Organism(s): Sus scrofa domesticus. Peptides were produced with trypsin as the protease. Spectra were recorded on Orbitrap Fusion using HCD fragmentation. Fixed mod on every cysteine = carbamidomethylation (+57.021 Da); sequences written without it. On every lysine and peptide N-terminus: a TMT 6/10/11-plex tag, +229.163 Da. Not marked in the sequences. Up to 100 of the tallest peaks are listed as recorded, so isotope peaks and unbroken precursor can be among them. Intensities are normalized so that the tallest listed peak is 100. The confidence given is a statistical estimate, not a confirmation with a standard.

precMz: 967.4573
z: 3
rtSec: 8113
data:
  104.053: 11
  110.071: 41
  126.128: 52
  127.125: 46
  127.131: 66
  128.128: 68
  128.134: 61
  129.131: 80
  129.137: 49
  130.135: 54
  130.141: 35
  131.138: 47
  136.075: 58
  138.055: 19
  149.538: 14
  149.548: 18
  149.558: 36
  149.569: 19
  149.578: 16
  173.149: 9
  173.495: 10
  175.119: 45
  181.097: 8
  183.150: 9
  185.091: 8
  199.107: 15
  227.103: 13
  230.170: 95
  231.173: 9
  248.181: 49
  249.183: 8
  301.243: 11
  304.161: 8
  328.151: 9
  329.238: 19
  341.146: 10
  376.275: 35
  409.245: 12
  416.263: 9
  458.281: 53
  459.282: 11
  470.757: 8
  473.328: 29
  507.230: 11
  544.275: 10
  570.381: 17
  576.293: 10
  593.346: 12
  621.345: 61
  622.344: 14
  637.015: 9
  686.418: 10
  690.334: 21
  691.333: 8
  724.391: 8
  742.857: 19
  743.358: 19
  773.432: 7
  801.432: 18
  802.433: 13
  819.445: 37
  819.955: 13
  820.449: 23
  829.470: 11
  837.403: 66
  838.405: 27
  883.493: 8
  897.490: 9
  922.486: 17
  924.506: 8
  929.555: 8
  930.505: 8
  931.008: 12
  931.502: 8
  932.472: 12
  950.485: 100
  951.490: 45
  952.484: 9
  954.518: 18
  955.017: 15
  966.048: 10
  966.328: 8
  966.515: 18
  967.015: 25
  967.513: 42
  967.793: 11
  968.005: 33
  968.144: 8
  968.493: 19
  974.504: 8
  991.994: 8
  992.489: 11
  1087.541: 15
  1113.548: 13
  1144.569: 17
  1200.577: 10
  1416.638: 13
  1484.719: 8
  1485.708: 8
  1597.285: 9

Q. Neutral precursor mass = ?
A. 2899.350 Da, which is the difference m/z − 1.00728 multiplied by 3.

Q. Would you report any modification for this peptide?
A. The answer is no.

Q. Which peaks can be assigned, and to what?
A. 175.119 is y1 +R, 416.263 is y3 +IQ, 576.293 is y4 +C, 690.334 is y5 +N, 837.403 is y6 +F, 1087.541 is y8 +HL, 544.275 is y8(2+), 1144.569 is y9 +G, 1484.719 is y12 +PEN, 742.857 is y12(2+), 329.238 is b1 +V, 458.281 is b2 +E, 621.345 is b3 +Y, 819.445 is b5 +PT, 950.485 is b6 +M, 1113.548 is b7 +Y, 1200.577 is b8 +S, 801.432 is b5-H2O, 932.472 is b6-H2O, 301.243 is a1, 593.346 is a3, 922.486 is a6, 181.097 is int(PT-H2O), 199.107 is int(PT), 227.103 is int(PE), 341.146 is int(PEN), 104.053 is Imm-M, 110.071 is Imm-H, 136.075 is Imm-Y, 230.170 is whole tag, 126.128 is reporter, 127.125 is reporter, 127.131 is reporter, 128.128 is reporter, 128.134 is reporter, 129.131 is reporter, 129.137 is reporter, 130.135 is reporter, 130.141 is reporter, 131.138 is reporter, 231.173 is whole tag iso1, 459.282 is b2 iso1, 622.344 is b3 iso1, 691.333 is y5 iso1, 743.358 is y12(2+) iso1, 802.433 is b5-H2O iso1, 820.449 is b5 iso1, 838.405 is y6 iso1, 951.490 is b6 iso1

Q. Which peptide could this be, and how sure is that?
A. VEYPTMYSTDPENGHLFNCIQR
Chance of being right: 0.99
Other candidates: nothing close

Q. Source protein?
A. Glutathione S-transferase 3, mitochondrial (MGST3, A0A8D0ITP4), residues 38 to 59.

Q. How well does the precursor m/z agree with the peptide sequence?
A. The calculated m/z comes out at 967.4563, for an error of +1.0 ppm.

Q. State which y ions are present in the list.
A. y1, y3, y4, y5, y6, y8, y9 and y12.